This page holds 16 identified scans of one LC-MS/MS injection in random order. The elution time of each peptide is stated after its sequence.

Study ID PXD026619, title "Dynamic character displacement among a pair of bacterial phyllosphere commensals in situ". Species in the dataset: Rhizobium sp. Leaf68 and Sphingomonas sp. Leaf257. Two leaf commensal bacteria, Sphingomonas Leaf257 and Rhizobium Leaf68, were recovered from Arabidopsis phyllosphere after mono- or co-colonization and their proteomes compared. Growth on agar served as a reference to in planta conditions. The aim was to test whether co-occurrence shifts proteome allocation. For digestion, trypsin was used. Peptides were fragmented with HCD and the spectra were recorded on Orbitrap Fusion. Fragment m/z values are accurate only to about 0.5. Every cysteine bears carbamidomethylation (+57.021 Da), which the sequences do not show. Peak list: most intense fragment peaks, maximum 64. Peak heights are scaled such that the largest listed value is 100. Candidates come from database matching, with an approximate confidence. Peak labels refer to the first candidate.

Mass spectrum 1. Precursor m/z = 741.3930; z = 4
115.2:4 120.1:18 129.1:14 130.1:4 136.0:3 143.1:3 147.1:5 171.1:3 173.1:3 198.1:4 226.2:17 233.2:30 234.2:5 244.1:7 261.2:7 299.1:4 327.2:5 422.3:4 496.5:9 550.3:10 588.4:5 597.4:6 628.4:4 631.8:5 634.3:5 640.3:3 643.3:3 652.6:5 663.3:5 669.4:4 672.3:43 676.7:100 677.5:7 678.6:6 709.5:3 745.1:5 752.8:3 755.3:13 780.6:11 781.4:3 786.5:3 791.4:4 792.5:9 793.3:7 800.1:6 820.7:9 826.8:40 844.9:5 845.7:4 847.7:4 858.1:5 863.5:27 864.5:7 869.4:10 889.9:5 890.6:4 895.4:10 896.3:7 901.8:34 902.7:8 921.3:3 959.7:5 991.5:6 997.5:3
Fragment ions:
y1+: 147.1
y4+: 422.3
y6+: 550.3
y7+: 663.3
y8+: 792.5
y9+: 863.5
y10+: 991.5
y10++: 496.5
y14++: 709.5
y15++: 745.1
y16++: 780.6
y18++: 895.4
y19++: 959.7
y22+++: 755.3
y24+++: 826.8
y25+++: 869.4
y26+++: 901.8
y1-H2O+: 129.1
a2+: 233.2
y24-H2O+++ or b15-H2O++: 820.7
F immonium: 120.1
y9+ isotope: 864.5
Peptide matches:
#1 FLPQTLTEDETKAAIEAIKAEIGASGMK, 99%
Recorded at 103.9 min

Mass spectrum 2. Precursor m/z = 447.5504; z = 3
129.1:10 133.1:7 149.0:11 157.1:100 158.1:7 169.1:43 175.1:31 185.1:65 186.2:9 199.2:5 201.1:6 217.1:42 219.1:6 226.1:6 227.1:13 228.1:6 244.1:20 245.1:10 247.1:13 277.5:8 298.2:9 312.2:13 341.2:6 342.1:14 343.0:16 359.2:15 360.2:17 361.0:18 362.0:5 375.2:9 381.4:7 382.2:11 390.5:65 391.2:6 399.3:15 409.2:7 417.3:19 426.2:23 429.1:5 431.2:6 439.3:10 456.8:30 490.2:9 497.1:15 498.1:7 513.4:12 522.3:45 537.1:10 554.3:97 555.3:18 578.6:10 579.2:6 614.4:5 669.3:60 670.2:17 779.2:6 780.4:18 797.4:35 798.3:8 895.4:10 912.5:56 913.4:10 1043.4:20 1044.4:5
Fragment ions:
y1+: 175.1
y2+: 312.2
y3+: 426.2
y4+: 497.1
y5+: 554.3
y6+: 669.3
y7+: 797.4
y7++: 399.3
y8+: 912.5
y8++: 456.8
y9+: 1043.4
y9++: 522.3
y10++: 578.6
y11++: 614.4
b2+: 185.1
b3+: 298.2
b4+: 429.1
y3-NH3+: 409.2
y7-NH3+: 780.4
y8-NH3+: 895.4
y9-H2O++: 513.4
a2+ or y1-H2O+: 157.1
y5+ isotope: 555.3
y6+ isotope: 670.2
y7+ isotope: 798.3
y8+ isotope: 913.4
y9+ isotope: 1044.4
Peptide matches:
#1 LAIMDQDGANHR, 99%
Recorded at 30.6 min

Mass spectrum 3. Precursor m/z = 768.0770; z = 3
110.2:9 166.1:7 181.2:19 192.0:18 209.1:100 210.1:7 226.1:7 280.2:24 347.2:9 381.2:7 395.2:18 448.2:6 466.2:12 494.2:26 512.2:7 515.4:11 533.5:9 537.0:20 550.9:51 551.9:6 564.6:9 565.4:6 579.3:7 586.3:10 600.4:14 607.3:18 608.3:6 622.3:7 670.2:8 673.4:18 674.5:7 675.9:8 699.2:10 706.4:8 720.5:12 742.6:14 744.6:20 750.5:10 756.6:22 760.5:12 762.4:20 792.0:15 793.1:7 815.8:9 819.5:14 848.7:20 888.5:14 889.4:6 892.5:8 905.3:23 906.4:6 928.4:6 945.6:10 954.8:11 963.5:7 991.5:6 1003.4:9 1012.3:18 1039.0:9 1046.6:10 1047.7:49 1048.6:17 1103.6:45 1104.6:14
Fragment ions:
y3+: 347.2
y4+: 448.2
y6+: 673.4
y7+: 760.5
y7++: 381.2
y9+: 888.5
y11+: 1046.6
y12+: 1103.6
y14++: 670.2
y16++: 742.6
y17++: 792.0
y18++: 848.7
y19++: 905.3
y20++: 954.8
y21++: 1012.3
y22++: 1047.7
y23+++: 744.6
b2+: 209.1
b3+: 280.2
b4+: 395.2
b5+: 494.2
b6+: 607.3
b7+: 720.5
b8+: 819.5
b10+: 963.5
b11++: 550.9
b12++: 600.4
b18++: 815.8
a2+: 181.2
a6+: 579.3
b10-H2O+ or y20-H2O++: 945.6
p-H2O+++: 762.4
b6+ isotope: 608.3
y6+ isotope: 674.5
y9+ isotope: 889.4
y12+ isotope: 1104.6
Peptide matches:
#1 AHADVILVSGHVGGTGASPQTSIK, 99%
Recorded at 47.8 min

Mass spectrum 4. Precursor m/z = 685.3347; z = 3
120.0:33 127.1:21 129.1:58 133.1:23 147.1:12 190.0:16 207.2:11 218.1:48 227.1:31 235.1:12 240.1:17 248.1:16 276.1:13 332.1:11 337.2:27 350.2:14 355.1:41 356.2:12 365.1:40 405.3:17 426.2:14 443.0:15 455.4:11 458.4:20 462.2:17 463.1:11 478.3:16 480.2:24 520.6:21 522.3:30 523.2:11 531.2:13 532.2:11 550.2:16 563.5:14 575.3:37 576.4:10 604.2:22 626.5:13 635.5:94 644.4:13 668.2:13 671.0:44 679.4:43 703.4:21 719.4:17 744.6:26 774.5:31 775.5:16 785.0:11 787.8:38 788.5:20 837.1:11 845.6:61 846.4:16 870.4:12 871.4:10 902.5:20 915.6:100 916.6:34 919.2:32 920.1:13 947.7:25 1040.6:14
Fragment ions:
y1+: 147.1
y2+: 248.1
y4+: 462.2
y7+: 719.4
y9+: 915.6
y9++: 458.4
y10++: 522.3
y12++: 635.5
y13++: 671.0
y14++: 744.6
y16++: 845.6
y17++: 919.2
y18++: 947.7
b2+: 218.1
b3+: 365.1
b4+: 480.2
b12++: 668.2
y1-H2O+: 129.1
a1+: 133.1
a2+: 190.0
a3+: 337.2
y15++ or b15-H2O++: 787.8
p-H2O+++: 679.4
F immonium: 120.0
y9+ isotope: 916.6
Peptide matches:
#1 CGFDSFAPEKPVDAATLTK, 99%
Recorded at 65.7 min

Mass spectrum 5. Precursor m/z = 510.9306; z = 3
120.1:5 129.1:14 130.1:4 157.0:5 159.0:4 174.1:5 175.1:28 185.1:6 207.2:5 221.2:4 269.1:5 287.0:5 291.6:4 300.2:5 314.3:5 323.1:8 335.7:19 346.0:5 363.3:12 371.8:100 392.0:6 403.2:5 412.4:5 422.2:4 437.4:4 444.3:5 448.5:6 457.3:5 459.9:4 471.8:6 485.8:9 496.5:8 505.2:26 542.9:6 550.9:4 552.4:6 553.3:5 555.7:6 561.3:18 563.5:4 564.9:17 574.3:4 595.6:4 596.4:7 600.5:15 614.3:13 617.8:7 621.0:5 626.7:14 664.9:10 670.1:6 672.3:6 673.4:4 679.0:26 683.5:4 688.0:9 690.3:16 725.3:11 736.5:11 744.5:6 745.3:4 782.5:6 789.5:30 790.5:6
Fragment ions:
y1+: 175.1
y3+: 403.2
y5+: 561.3
y6+: 690.3
y7+: 789.5
y11++: 688.0
b5++: 371.8
b7++: 485.8
b9++: 564.9
b10++: 614.3
b5-NH3+: 725.3
a1+: 129.1
b11++ or y11-H2O++: 679.0
W immonium: 159.0
y7+ isotope: 790.5
Peptide matches:
#1 RRQWDVEGTVER, 99%
Recorded at 29.7 min

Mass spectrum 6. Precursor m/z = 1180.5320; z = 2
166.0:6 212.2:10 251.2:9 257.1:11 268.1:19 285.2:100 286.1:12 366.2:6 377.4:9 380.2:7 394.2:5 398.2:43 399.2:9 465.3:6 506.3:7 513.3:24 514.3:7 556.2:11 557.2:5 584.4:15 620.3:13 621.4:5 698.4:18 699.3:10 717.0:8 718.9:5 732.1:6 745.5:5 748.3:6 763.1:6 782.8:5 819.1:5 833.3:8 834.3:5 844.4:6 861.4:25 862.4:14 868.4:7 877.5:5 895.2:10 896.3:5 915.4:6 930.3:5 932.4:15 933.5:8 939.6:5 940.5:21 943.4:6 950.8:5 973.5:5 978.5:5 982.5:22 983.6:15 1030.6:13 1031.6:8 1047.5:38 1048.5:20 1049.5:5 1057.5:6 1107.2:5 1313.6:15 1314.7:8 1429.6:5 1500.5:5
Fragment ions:
y3+: 377.4
y4+: 506.3
y5+: 620.3
y6+: 748.3
y7+: 895.2
y8+: 982.5
y11+: 1313.6
y19++: 1107.2
b2+: 285.2
b3+: 398.2
b4+: 513.3
b5+: 584.4
b6+: 698.4
b7+: 861.4
b8+: 932.4
b9+: 1047.5
y7-H2O+: 877.5
b2-NH3+: 268.1
b3-H2O+: 380.2
b7-NH3+: 844.4
b8-NH3+: 915.4
b9-NH3+: 1030.6
a2+: 257.1
a5+: 556.2
a7+: 833.3
b3+ isotope: 399.2
b4+ isotope: 514.3
y5+ isotope: 621.4
b6+ isotope: 699.3
b7+ isotope: 862.4
y7+ isotope: 896.3
b8+ isotope: 933.5
y8+ isotope: 983.6
b9-NH3+ isotope: 1031.6
b9+ isotope: 1048.5
y11+ isotope: 1314.7
Peptide matches:
#1 FHLDANYADPAYSFQNETTR, 99%
Recorded at 70.3 min

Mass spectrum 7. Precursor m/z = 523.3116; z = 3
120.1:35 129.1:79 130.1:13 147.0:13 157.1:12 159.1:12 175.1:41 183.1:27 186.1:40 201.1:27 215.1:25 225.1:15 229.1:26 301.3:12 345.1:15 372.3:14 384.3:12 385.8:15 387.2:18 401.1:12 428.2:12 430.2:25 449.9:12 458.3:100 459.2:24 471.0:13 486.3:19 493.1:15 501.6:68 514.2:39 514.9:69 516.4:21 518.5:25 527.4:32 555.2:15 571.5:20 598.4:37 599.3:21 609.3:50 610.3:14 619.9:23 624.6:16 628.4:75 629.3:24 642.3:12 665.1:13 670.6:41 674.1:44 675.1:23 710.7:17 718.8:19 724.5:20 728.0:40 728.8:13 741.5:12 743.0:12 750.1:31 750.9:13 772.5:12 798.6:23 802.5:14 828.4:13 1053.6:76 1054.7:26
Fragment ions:
y1+: 175.1
y4+: 458.3
y5+: 571.5
y6+: 628.4
y7+: 741.5
y8+: 798.6
y11+: 1053.6
y11++: 527.4
y13++: 619.9
y14++: 670.6
y15++: 728.0
b2+: 229.1
b8++: 385.8
b10++: 471.0
y7-NH3+: 724.5
y11-H2O++: 518.5
a2+: 201.1
b4+ or y3+: 387.2
y4+ isotope: 459.2
y6+ isotope: 629.3
y11+ isotope: 1054.7
Peptide matches:
#1 LDTGKPGTGLGLAIVR, 99%
Recorded at 64.0 min

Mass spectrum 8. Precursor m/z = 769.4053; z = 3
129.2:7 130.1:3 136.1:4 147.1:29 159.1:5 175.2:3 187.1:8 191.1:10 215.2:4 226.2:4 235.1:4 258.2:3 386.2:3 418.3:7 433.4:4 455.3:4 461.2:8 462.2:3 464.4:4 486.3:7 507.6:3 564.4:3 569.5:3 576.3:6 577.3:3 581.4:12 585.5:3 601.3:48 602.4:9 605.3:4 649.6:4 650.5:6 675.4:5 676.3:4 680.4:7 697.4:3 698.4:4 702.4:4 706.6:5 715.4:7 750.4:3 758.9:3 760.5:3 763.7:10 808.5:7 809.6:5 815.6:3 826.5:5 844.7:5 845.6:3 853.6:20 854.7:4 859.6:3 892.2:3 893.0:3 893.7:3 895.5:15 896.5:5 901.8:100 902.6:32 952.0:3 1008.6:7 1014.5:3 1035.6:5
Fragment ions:
y1+: 175.2
y4+: 418.3
y5+: 581.4
y8+: 895.5
y9+: 1008.6
y15++: 853.6
b4+: 486.3
b5+: 601.3
b6+: 698.4
b7+: 826.5
b10++: 585.5
b12++: 706.6
a1+: 129.2
p-H2O+++: 763.7
Y immonium: 136.1
b5+ isotope: 602.4
y8+ isotope: 896.5
Peptide matches:
#1 RLTDDPKTLEELSQVYGVSR, 99%
Recorded at 73.2 min

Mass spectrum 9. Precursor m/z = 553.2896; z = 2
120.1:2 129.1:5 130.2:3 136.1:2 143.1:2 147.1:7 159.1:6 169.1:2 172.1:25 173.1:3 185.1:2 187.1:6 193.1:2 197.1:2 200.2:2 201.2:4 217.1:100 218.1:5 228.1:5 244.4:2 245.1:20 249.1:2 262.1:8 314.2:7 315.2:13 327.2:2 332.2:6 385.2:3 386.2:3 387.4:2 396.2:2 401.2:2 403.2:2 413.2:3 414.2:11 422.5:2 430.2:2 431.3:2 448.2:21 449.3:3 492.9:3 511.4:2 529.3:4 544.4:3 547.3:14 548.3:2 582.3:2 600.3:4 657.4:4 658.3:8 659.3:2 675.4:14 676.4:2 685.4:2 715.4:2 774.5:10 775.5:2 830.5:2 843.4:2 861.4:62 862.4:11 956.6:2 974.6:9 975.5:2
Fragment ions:
y1+: 147.1
y2+: 262.1
y3+: 448.2
y4+: 547.3
y5+: 675.4
y6+: 774.5
y7+: 861.4
y8+: 974.6
b2+: 245.1
b3+: 332.2
y1-H2O+: 129.1
y4-H2O+: 529.3
y5-H2O+: 657.4
y7-H2O+: 843.4
y8-H2O+: 956.6
b3-H2O+: 314.2
b4-H2O+: 413.2
b4-NH3+: 414.2
a2+: 217.1
p-H2O++: 544.4
W immonium: 159.1
y3+ isotope: 449.3
y4+ isotope: 548.3
y5+ isotope: 676.4
y6+ isotope: 775.5
y7+ isotope: 862.4
y8+ isotope: 975.5
Peptide matches:
#1 MLSVQVWDK, 99%
Recorded at 65.6 min

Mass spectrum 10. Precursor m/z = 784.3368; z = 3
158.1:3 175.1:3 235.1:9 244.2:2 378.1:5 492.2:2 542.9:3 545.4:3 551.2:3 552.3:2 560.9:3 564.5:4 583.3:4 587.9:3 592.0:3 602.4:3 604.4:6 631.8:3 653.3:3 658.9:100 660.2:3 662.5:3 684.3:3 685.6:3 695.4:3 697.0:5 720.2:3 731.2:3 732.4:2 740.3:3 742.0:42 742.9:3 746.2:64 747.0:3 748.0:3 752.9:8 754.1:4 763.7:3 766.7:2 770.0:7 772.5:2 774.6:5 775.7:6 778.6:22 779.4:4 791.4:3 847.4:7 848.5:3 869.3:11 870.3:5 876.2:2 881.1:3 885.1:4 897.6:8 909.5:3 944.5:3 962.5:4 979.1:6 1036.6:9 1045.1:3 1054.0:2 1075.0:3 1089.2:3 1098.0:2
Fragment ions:
y1+: 175.1
y5+: 583.3
y6+: 684.3
y7+: 847.4
y8+: 962.5
y11++: 631.8
y13++: 742.0
y17+++: 658.9
y19+++: 746.2
b3+: 378.1
b7+: 869.3
b12++: 695.4
b13++: 752.9
y18-NH3++: 1036.6
a2+: 235.1
p-H2O+++: 778.6
y7+ isotope: 848.5
b7+ isotope: 870.3
Peptide matches:
#1 DFDYGRDYGSGRDYTYSSAR, 99%
Recorded at 42.9 min

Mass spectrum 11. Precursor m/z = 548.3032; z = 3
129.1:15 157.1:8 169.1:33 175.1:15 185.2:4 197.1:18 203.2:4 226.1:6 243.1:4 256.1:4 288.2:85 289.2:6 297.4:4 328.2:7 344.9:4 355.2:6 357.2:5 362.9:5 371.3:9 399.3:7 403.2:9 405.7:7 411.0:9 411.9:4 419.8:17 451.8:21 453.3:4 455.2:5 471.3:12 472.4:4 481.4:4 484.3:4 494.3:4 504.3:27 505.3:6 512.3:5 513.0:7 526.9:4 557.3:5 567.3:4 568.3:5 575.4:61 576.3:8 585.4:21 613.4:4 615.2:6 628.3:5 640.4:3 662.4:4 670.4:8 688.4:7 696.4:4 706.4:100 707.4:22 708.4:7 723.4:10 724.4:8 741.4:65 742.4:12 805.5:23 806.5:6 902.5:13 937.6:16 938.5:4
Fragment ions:
y1+: 175.1
y2+: 288.2
y3+: 403.2
y4+: 504.3
y5+: 575.4
y6+: 706.4
y7+: 805.5
y8+: 902.5
y8++: 451.8
b4+: 399.3
b5+: 512.3
b6+: 613.4
b7+: 670.4
b8+: 741.4
b9++: 419.8
b10+: 937.6
y6-H2O+: 688.4
b5-H2O+: 494.3
b8-H2O+: 723.4
b9-H2O++: 411.0
a2+: 129.1
a3+: 243.1
a6+: 585.4
b8++ or a4+: 371.3
y4+ isotope: 505.3
y5+ isotope: 576.3
y6+ isotope: 707.4
b8+ isotope: 742.4
y7+ isotope: 806.5
b10+ isotope: 938.5
Peptide matches:
#1 GVNKLTGAPVMATDLR, 99%
Recorded at 54.7 min

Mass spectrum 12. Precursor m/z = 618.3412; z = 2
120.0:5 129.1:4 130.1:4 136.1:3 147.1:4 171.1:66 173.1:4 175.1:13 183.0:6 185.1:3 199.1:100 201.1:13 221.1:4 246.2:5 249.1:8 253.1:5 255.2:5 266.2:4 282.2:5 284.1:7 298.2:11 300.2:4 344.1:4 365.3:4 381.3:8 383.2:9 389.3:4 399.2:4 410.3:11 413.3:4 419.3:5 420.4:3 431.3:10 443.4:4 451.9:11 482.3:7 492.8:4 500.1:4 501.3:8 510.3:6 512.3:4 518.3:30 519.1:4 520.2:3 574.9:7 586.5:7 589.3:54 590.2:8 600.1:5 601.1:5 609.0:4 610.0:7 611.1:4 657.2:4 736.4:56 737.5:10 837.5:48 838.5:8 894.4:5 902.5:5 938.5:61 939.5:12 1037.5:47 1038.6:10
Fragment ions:
y1+: 175.1
y2+: 246.2
y4+: 431.3
y5+: 518.3
y6+: 589.3
y7+: 736.4
y8+: 837.5
y8++: 419.3
y9+: 938.5
y10+: 1037.5
b2+: 199.1
b3+: 298.2
b4+: 399.2
y3-NH3+: 300.2
y5-NH3+: 501.3
y8-H2O++: 410.3
b4-H2O+: 381.3
b5-H2O+: 482.3
b9-NH3+: 902.5
a2+: 171.1
F immonium: 120.0
y5+ isotope: 519.1
y6+ isotope: 590.2
y7+ isotope: 737.5
y8+ isotope: 838.5
y9+ isotope: 939.5
y10+ isotope: 1038.6
Peptide matches:
#1 VVVTTFASNAAR, 99%
Recorded at 45.2 min

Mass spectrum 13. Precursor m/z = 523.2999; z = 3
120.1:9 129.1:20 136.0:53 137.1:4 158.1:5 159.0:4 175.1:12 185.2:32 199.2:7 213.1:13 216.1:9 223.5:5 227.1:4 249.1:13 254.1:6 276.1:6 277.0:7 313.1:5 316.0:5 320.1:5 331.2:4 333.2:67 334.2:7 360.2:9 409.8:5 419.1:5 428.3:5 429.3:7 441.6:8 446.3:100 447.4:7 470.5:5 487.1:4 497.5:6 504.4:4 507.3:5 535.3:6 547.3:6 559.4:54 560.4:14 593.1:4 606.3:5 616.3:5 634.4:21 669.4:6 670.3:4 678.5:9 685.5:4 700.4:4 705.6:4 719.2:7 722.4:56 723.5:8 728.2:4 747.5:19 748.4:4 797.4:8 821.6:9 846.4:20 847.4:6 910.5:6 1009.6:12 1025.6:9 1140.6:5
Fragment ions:
y1+: 175.1
y2+: 276.1
y3+: 333.2
y4+: 446.3
y5+: 559.4
y6+: 722.4
y7+: 821.6
y9+: 1025.6
y10+: 1140.6
y12++: 678.5
b2+: 213.1
b7+: 747.5
b8+: 846.4
b9+: 1009.6
y4-NH3+: 429.3
y12-H2O++: 669.4
a2+: 185.2
F immonium: 120.1
Y immonium: 136.0
y4+ isotope: 447.4
y5+ isotope: 560.4
y6+ isotope: 723.5
b7+ isotope: 748.4
b8+ isotope: 847.4
Peptide matches:
#1 IVSKDGFVYLLGTR, 99%
Recorded at 77.4 min

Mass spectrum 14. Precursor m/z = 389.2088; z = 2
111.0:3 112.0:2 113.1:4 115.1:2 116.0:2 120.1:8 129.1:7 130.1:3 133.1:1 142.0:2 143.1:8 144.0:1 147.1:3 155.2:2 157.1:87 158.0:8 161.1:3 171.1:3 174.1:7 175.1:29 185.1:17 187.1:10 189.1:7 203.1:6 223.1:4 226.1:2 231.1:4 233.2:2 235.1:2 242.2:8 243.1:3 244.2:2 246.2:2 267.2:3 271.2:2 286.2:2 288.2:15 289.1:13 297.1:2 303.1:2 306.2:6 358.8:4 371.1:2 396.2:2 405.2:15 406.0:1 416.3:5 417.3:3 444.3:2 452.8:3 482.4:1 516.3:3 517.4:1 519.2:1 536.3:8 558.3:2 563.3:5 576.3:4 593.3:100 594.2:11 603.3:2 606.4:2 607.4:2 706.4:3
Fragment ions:
y1+: 175.1
y2+: 306.2
y3+: 405.2
y4+: 536.3
y5+: 593.3
y6+: 706.4
b2+: 185.1
b3+: 242.2
b6+: 603.3
y2-H2O+: 288.2
y5-NH3+: 576.3
a2+ or y1-H2O+: 157.1
y3+ isotope: 406.0
y5+ isotope: 594.2
Peptide matches:
#1 ALGMVMR, 99%
Recorded at 42.8 min

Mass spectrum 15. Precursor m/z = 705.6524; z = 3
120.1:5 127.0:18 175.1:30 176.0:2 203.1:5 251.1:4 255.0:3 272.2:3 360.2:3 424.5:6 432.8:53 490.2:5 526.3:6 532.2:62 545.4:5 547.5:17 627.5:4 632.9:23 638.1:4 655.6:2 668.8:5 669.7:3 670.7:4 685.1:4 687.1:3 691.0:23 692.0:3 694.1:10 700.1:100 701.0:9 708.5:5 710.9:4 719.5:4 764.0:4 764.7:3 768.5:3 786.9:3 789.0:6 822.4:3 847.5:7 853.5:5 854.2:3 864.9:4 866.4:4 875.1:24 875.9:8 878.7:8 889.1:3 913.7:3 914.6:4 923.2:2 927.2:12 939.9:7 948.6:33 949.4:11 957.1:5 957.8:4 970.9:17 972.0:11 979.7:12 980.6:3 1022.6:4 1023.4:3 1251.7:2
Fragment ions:
y1+: 175.1
y3+: 360.2
y5+: 545.4
y6+: 708.5
y7++: 432.8
y8+: 979.7
y9++: 547.5
y11++: 668.8
y12++: 719.5
y13+++: 532.2
y16++: 957.1
b2+: 203.1
b11+: 1251.7
b15++: 878.7
b17++: 970.9
y2-NH3+: 272.2
p-H2O+++: 700.1
F immonium: 120.1
y8+ isotope: 980.6
Peptide matches:
#1 AMFGDRTNENDRYGQANR, 99%
Recorded at 25.1 min

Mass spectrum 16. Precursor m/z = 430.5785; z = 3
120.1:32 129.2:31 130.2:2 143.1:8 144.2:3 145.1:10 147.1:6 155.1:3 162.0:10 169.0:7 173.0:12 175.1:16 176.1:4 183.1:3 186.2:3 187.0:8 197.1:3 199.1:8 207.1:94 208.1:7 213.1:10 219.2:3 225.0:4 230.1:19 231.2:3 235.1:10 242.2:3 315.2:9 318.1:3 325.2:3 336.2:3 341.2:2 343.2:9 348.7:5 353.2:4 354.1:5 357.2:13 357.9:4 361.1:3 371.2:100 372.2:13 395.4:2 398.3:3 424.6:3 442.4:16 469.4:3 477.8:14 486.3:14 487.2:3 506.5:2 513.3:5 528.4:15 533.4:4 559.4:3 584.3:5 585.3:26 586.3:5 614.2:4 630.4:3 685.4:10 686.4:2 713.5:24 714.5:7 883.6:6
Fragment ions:
y1+: 175.1
y3+: 371.2
y4+: 486.3
y5+: 585.3
y6+: 713.5
y6++: 357.2
y8+: 883.6
y8++: 442.4
y9++: 477.8
y10++: 528.4
b2+: 235.1
b3+: 336.2
b3-H2O+: 318.1
a2+: 207.1
F immonium: 120.1
y3+ isotope: 372.2
y4+ isotope: 487.2
y5+ isotope: 586.3
y6+ isotope: 714.5
Peptide matches:
#1 SFTAGIKVDPVR, 99%
Recorded at 51.4 min